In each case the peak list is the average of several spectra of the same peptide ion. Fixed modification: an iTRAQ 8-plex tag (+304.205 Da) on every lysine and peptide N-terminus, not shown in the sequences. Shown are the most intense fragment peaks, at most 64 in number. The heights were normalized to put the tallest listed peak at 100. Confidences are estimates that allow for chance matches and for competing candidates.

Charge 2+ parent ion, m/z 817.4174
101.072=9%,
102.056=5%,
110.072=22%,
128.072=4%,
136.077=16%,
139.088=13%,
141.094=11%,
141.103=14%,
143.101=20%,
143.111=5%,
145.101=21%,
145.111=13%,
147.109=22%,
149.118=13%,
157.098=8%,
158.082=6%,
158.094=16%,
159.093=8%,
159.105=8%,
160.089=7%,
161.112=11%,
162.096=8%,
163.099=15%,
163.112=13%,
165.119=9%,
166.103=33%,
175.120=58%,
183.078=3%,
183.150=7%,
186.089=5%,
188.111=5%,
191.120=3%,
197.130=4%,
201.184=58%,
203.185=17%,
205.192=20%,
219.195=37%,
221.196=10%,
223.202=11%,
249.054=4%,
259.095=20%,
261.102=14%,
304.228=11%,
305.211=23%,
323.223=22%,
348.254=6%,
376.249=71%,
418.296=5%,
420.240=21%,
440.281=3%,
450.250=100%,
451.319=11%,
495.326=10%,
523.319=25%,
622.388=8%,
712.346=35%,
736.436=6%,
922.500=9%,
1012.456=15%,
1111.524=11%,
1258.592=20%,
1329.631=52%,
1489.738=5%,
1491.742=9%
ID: AFVNADFDGFAR (almost certain)
Mods: only the fixed ones
Chemical formula: C68[13C]7H108N19[15N]O21
Theoretical neutral mass: 1632.8203 Da
Share of listed intensity explained: 38%
Cleavages seen: 7 of 11
Taxon: Escherichia coli
Order not fixed by the main ion series: A5-D6, F7-D8, G9-A11
Assignments:
mz,ion
450.250,y4
376.249,b1
175.120,y1
712.346,y6
523.319,b2
305.211,tag ion
1258.592,y11
158.094,y1-NH3
1012.456,y9
1111.524,y10
495.326,a2
922.500,b6
622.388,b3
348.254,a1
736.436,b4

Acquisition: The origin of the sample is Escherichia coli. Ion dissociation was performed by HCD.